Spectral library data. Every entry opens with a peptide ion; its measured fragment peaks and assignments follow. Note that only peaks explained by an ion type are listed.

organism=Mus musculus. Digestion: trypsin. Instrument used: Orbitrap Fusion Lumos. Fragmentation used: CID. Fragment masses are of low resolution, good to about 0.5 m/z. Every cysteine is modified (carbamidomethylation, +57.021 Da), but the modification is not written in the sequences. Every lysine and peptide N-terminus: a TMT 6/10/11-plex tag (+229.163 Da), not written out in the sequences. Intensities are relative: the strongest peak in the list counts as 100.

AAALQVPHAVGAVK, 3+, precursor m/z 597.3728
376.3 21% = y_1
377.2 5% = y_1 13C
443.3 8% = b_3
455.8 9% = y_7^2
475.4 19% = y_2
504.5 55% = y_8^2
509.5 75% = b_8^2
545.0 100% = b_9^2
546.4 18% = y_3
556.4 11% = b_4
603.4 39% = y_4
604.4 10% = y_4 13C
623.1 21% = b_11^2
649.6 7% = b_12-H2O^2
658.6 18% = b_12^2
684.5 29% = b_5
702.5 47% = y_5
703.6 10% = y_5 13C
708.1 14% = b_13^2
773.6 29% = y_6
774.5 11% = y_6 13C
783.5 74% = b_6
784.5 26% = b_6 13C
910.6 7% = y_7
1007.7 11% = y_8
1008.6 5% = y_8 13C
Confidence: 99%